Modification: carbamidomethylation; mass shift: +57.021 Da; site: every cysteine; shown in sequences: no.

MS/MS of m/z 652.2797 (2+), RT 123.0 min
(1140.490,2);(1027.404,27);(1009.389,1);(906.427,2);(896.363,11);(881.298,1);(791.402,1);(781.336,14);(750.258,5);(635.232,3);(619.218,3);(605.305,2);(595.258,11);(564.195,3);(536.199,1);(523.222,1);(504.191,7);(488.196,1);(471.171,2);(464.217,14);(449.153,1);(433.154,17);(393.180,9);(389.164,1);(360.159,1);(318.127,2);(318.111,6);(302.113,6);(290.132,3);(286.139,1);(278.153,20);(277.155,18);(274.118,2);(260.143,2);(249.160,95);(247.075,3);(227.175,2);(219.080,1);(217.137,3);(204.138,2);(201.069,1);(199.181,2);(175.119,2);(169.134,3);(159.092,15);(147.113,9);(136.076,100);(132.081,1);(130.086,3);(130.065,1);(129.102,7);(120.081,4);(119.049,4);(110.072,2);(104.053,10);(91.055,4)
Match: YIMDWMADMK (confidence 0.99)
Modified residues: none
Calculated mass: 1302.5447 Da
Precursor mass error: +0.1 ppm
Matched intensity: 88%
Bonds covered: 9 of 9
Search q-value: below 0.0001
Observed mass: 1302.545 Da
Assignments:
ion	m/z
Imm-M	104.053
y1-H2O	129.102
y1-NH3	130.086
Imm-Y	136.076
y1	147.113
Imm-W	159.092
internal MD-CO	219.080
internal MD	247.075
a2	249.160
y2-H2O	260.143
internal DW-CO	274.118
b2	277.155
y2	278.153
internal WM-CO	290.132
internal DW	302.113
internal MAD	318.111
internal WM	318.127
internal IMD	360.159
internal WMA	389.164
y3	393.180
internal MDW	433.154
internal MADM	449.153
y4	464.217
internal DWMA	504.191
b4	523.222
internal MDWM	564.195
y5	595.258
y6	781.336
y7	896.363
y8-H2O	1009.389
y8	1027.404
y9	1140.490

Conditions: Species of origin: Dicentrarchus labrax. Sample conditions: material: liver; time: 85 days of feeding. Proteins were proteolysed with trypsin. Measured on Q Exactive.